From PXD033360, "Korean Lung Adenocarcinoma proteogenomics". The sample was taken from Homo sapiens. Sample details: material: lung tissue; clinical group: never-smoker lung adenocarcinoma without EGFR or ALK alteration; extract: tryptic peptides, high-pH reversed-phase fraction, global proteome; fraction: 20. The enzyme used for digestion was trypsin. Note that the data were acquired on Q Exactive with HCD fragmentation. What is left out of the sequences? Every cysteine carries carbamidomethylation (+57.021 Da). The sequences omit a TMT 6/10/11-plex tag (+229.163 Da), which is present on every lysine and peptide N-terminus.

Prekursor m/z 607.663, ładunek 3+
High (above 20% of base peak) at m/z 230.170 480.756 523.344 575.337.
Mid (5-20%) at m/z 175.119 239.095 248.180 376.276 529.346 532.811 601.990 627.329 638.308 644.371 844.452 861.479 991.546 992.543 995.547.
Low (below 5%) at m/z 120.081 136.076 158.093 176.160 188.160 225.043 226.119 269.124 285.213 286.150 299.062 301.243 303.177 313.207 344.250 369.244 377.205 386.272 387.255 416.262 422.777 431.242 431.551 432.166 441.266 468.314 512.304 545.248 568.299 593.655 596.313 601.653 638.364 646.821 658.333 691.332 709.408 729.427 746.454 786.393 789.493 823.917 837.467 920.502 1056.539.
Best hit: RVFNDCRDIIQR
Posterior probability: 0.99
Modifications: only the fixed ones
Chemical formula: C74[13C]4H130N25[15N]O22S
Neutral mass: 1819.967 Da
Assignments:
120.08	F immonium
158.09	y1-NH3
175.12	y1
230.17	whole tag
286.15	y2-NH3
303.18	y2
386.27	b1
416.26	y3
431.24	b5^2
432.17	internal DCR
468.31	b2-NH3
480.76	y7^2
529.35	y4
545.25	internal CRDI
601.99	precursor-NH3^3
638.31	b8-NH3^2
644.37	y5
646.82	b8^2
729.43	b4-NH3
746.45	b4
844.45	b5-NH3
861.48	b5